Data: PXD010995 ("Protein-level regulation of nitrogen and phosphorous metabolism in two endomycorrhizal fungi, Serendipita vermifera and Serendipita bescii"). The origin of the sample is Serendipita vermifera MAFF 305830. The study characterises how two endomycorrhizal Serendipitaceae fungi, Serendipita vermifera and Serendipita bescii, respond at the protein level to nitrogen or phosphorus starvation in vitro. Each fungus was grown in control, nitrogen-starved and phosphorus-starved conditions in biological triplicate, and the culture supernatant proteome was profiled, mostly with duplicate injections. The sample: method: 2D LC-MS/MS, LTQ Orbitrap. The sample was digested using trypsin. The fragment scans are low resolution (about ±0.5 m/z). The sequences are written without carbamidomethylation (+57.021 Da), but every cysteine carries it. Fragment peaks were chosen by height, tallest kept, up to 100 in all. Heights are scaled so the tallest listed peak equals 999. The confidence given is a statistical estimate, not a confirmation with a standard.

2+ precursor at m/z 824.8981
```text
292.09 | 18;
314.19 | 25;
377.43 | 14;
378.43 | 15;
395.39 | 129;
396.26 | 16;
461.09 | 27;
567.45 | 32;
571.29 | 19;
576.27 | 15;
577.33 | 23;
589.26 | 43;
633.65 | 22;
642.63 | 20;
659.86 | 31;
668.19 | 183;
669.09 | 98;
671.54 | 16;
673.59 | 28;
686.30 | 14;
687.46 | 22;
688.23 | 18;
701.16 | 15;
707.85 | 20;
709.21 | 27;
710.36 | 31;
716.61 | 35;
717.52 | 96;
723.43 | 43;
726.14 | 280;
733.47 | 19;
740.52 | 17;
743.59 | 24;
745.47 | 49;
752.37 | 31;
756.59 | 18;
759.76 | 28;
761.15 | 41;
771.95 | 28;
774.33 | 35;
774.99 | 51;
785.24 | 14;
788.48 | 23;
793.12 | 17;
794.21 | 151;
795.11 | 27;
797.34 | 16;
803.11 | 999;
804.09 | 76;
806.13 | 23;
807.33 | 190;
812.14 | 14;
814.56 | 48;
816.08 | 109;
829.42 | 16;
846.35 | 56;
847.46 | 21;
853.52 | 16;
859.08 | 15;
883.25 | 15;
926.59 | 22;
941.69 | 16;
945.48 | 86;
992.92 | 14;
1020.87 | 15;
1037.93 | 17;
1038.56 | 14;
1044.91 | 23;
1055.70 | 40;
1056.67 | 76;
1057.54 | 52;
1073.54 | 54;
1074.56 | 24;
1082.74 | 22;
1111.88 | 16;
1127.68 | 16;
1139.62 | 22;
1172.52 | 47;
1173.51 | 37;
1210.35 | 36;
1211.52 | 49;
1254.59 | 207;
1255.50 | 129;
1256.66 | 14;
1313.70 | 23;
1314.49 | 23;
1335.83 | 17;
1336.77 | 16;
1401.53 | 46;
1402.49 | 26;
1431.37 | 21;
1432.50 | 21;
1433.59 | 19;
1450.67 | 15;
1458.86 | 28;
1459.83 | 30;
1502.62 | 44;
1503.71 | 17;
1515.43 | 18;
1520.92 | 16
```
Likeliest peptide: none found
Measured neutral mass: 1647.782 Da